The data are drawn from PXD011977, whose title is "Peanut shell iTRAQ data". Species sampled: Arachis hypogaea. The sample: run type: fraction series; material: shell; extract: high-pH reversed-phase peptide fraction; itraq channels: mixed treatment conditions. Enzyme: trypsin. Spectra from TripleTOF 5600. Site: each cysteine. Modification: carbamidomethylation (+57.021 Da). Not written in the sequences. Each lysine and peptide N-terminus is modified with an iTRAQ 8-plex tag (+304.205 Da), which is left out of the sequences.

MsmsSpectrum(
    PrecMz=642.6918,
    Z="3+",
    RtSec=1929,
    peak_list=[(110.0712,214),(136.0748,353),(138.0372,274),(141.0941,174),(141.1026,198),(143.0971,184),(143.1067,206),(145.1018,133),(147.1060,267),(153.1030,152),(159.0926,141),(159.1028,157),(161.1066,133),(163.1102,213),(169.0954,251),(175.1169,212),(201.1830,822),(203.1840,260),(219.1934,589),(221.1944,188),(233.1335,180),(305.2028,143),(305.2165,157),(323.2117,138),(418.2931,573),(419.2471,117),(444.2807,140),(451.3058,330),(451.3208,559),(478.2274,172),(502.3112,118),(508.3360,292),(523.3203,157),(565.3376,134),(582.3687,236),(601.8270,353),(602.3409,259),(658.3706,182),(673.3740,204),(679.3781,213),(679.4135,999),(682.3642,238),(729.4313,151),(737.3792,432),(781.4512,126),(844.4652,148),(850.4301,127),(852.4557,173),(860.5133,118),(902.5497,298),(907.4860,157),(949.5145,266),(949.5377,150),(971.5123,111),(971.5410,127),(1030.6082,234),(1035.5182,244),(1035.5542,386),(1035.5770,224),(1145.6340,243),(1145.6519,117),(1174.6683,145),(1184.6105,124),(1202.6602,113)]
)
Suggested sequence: LM[Oxidation]GDLGQIVPMK (near certain, 99%)
Chemical formula: C71[13C]14H148N20[15N]2O23S2; Mass error: -20.9 ppm; Source protein: NAD-dependent epimerase/dehydratase domain-containing protein (Ahy_B02g058827, A0A445AFH3); Residues: 106-117; Species: Arachis hypogaea
Ions assigned:
* 305.22 = tag ion
* 418.29 = b(1)
* 451.32 = y(1)
* 565.34 = b(2)
* 582.37 = y(2)
* 679.41 = y(3)
* 737.38 = b(4)
* 907.49 = b(6)
* 1035.55 = b(7)